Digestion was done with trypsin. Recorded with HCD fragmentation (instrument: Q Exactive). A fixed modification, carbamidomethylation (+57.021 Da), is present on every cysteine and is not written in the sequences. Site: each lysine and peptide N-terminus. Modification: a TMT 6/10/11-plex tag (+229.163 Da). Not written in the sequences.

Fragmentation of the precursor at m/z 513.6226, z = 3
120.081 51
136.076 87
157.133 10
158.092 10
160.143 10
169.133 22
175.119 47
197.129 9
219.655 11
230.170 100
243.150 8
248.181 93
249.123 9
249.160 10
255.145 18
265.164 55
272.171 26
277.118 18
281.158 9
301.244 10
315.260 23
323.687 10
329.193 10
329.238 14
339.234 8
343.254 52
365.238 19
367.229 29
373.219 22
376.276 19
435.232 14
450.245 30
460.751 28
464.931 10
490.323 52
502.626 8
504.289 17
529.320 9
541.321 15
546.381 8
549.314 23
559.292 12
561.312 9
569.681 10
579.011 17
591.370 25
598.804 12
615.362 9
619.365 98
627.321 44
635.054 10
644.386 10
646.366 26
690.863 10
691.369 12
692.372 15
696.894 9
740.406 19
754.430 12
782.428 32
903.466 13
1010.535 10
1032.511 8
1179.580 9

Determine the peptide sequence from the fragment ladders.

From precursor m/z 513.6226 and charge 3+, the neutral mass comes to 1537.846 Da.

Beginning at water plus a proton (19.018), read the y ions from the C-terminus:
y1 175.119: +156.101 = R
y2 272.171: +97.052 = P
y3 373.219: +101.048 = T
y4 529.320: +156.101 = R
Difference between MH+ and the last y ion: 1009.53 = a stretch that the mass alone does not identify

b series, N-terminal end first, starting from the mass of a proton (1.007):
b1 343.254: +342.247 = L/I with the terminal +229.16
b2 490.323: +147.069 = F
b3 619.365: +129.042 = E
b4 782.428: +163.063 = Y
b6 1010.535: +228.107 = possibly D + L/I, or E + V, or M + P

Together the steps give LFEY(228.107 Da)RTPR, with each open stretch written as its mass. Each L may be isoleucine.

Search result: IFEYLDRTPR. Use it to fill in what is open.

The gap of 228.107 is LD, calculated 228.111.
Its calculated mass is 1537.846 Da, and the precursor gives 1537.846.

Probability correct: 99%
Annotation:
ion	m/z
cleaved tag	230.170
b_3	619.365
imm Y	136.076
y_4 2+	265.164
b_2	490.323
b_1	343.254
imm F	120.081
y_1	175.119
y_5-NH3	627.321
b_4	782.428
y_7 2+	460.751
y_2	272.171
a_3	591.370
a_1	315.260
y_3	373.219
y_6-NH3	740.406
internal FE	277.118
y_2-NH3	255.145
y_7-NH3	903.466
y_9 2+	598.804
a_4	754.430
y_1-NH3	158.092
b_6	1010.535
internal FE-CO	249.123
y_4	529.320
y_9-NH3	1179.580
y_8-NH3	1032.511